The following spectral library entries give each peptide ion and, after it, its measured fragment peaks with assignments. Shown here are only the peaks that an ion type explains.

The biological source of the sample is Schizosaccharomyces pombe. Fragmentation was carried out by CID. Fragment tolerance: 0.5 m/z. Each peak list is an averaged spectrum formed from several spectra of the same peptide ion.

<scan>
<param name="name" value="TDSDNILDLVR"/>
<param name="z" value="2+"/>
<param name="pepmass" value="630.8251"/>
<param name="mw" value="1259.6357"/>
<mz>217.20 274.20 387.40 419.20 502.30 516.20 522.80 533.20 598.30 615.40 616.40 618.30 621.70 646.20 728.30 741.40 742.30 743.20 759.20 842.50 874.30 957.40 970.40 987.50 1044.50 1045.40 1068.50 1086.40 1087.60</mz>
<rel>6 7 16 4 43 12 6 4 4 99 14 13 100 14 14 7 10 4 10 15 11 9 4 6 33 6 10 25 6</rel>
<annotation>"b2" "y2" "y3" "b4" "y4" "b5-17" "y9(2+)" "b5" "y5-17" "y5" "y5+i" "a6" "p-18(2+)" "b6" "y6" "b7-18" "b7-17" "b7-17+i" "b7" "y7" "b8" "y8" "b9-17" "b9" "y9" "y9+i" "b10-18" "b10" "b10+i"</annotation>
</scan>
Confidence: 99%

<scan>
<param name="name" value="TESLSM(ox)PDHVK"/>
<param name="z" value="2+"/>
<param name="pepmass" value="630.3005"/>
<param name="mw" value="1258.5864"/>
<mz>203.20 231.10 300.20 383.30 413.20 500.30 515.50 595.40 596.40 621.50 742.40 743.50 829.50 942.50 1011.60 1012.50 1113.50 1114.40</mz>
<rel>5 9 10 20 9 8 65 93 17 100 13 7 54 12 7 10 15 9</rel>
<annotation>"a2" "b2" "b3-18" "y3" "b4-18" "b5-18" "y9(2+)" "y5" "y5+i" "p-18(2+)" "y6" "y6+i" "y7" "y8" "y9-18" "y9-17" "b10" "b10+i"</annotation>
</scan>
Confidence: 99%

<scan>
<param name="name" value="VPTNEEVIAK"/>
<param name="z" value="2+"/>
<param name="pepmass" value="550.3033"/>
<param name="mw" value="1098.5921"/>
<mz>197.20 218.20 331.30 430.30 443.40 452.20 500.90 559.40 688.40 689.40 802.40 803.50 885.50 903.40 904.50 1000.50 1001.50</mz>
<rel>2 3 3 4 10 3 100 2 5 1 10 3 3 19 7 5 2</rel>
<annotation>"b2" "y2" "y3" "y4" "y8-18(2+)" "y8(2+)" "y9(2+)" "y5" "y6" "y6+i" "y7" "y7+i" "y8-18" "y8" "y8+i" "y9" "y9+i"</annotation>
</scan>
Confidence: 99%

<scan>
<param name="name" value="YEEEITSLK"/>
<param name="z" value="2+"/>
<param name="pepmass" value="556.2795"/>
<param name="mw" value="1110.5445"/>
<mz>265.10 293.10 347.30 422.20 448.30 449.40 544.30 547.40 664.30 690.40 691.60 801.50 819.40 820.50 948.50</mz>
<rel>22 29 7 5 16 3 8 41 4 15 5 4 100 27 6</rel>
<annotation>"a2" "b2" "y3" "b3" "y4" "y4+i" "y5-17" "p-18(2+)" "b5" "y6" "y6+i" "y7-18" "y7" "y7+i" "y8"</annotation>
</scan>
Confidence: 98%